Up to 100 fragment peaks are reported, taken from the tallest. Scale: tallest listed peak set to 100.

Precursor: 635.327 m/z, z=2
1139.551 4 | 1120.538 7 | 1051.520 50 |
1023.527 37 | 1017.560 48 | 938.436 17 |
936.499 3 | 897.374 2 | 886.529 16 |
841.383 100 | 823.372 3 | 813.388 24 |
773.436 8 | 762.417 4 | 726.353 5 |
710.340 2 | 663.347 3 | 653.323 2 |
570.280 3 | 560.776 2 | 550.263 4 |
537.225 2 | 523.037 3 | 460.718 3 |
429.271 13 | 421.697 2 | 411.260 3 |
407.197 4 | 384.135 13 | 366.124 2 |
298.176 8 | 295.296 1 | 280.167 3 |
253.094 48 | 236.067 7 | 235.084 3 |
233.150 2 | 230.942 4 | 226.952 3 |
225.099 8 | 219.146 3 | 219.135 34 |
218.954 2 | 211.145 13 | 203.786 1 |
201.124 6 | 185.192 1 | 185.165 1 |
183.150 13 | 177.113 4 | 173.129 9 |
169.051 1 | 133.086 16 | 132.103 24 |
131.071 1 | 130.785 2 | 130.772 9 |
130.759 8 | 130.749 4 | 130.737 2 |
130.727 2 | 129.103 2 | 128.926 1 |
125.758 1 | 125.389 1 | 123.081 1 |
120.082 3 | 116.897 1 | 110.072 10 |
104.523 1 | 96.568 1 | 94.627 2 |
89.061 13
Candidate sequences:
1. DHMLRGMPLSL (prob. 99%)
Calculated monoisotopic mass: 1268.6369 Da; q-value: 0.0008; Source protein: Transmembrane channel-like protein 6 (TMC6, Q7Z403); Location: 162-172; Organism: Homo sapiens; Residues the ladder does not order: D1-H2
Peak identities:
110.072 imm H
132.103 y1
183.150 int. PL-CO
201.124 y2-H2O
211.145 int. PL
219.135 y2
225.099 a2
235.084 b2-H2O
253.094 b2
280.167 int. PLS-H2O
298.176 int. PLS
366.124 b3-H2O
384.135 b3
411.260 y4-H2O
429.271 y4
460.718 b8-H2O++
560.776 b10-H2O++
653.323 b5
710.340 b6
773.436 y7
813.388 a7
823.372 b7-H2O
841.383 b7
938.436 b8
1017.560 y9
1023.527 a9
1051.520 b9
1120.538 b10-H2O

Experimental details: This one is from Homo sapiens. No protease was added before measurement. The mass spectrometer used for acquisition was Q Exactive HF.